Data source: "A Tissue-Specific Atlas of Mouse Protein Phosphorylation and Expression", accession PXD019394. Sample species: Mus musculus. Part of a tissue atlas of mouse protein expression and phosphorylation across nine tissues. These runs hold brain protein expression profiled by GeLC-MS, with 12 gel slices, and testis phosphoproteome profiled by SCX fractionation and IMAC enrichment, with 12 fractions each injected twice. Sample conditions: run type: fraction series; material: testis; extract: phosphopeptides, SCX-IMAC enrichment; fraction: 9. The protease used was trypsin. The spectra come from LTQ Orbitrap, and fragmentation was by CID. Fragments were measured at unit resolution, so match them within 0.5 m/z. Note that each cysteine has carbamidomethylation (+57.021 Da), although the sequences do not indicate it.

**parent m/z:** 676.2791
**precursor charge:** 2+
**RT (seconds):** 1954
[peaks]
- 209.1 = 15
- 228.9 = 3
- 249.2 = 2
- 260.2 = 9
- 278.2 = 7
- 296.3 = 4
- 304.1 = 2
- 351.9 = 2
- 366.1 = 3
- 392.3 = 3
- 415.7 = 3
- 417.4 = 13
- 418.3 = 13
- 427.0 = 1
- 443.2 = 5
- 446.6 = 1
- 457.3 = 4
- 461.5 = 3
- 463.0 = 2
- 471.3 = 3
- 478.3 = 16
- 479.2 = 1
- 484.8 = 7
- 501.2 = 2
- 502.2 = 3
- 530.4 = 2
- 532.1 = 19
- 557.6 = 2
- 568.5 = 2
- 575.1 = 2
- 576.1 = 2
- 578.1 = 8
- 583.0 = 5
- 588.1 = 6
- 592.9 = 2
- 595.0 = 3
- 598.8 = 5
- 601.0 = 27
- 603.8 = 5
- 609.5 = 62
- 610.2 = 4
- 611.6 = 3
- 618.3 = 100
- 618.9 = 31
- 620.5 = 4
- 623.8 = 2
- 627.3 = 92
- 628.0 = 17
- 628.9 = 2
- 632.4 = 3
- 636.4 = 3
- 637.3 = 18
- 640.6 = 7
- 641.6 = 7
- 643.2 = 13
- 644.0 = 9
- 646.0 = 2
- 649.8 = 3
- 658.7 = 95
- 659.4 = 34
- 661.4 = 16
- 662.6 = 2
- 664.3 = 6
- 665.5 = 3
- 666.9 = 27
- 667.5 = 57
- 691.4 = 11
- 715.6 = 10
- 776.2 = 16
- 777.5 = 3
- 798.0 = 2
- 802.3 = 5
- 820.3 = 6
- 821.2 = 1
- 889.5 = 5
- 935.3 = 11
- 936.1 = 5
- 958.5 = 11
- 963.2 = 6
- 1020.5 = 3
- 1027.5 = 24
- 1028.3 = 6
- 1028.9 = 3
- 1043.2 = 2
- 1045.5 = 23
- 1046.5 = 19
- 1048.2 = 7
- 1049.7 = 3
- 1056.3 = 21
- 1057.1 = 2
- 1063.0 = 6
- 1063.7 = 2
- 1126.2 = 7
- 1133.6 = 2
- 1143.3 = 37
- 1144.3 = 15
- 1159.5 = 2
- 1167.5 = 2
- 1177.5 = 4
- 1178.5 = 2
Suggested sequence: AHSS[Phospho]LDEDLER
ID confidence: probable, 95%
Calculated mass: 1350.5453 Da
Intensity explained: 39%
Cleavages seen: 9 of 10
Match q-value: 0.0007
Protein: Inactive serine/threonine-protein kinase TEX14 (Tex14, Q7M6U3)
Protein positions: 1355-1365
Protein's organism: Mus musculus
Precursor neutral mass: 1350.544 Da
Order not shown by the fragments: A1-H2
Annotation: {"b2": 209.1, "b3-H2O": 278.2, "b3": 296.3, "y3": 417.4, "b5-H3PO4": 478.3, "b5-H3PO4 13C": 479.2, "y4": 532.1, "b5": 576.1, "precursor-H3PO4 2+": 627.3, "y5-H2O": 643.2, "y5": 661.4, "y5 13C": 662.6, "precursor-H2O 2+": 667.5, "b6": 691.4, "y6": 776.2, "b7-H2O": 802.3, "b7": 820.3, "b7 13C": 821.2, "y7": 889.5, "b8": 935.3, "b8 13C": 936.1, "y8-H3PO4": 958.5, "y9-H3PO4": 1045.5, "b9": 1048.2, "y8": 1056.3, "y9": 1143.3, "y9 13C": 1144.3, "b10-H2O": 1159.5, "b10": 1177.5, "b10 13C": 1178.5}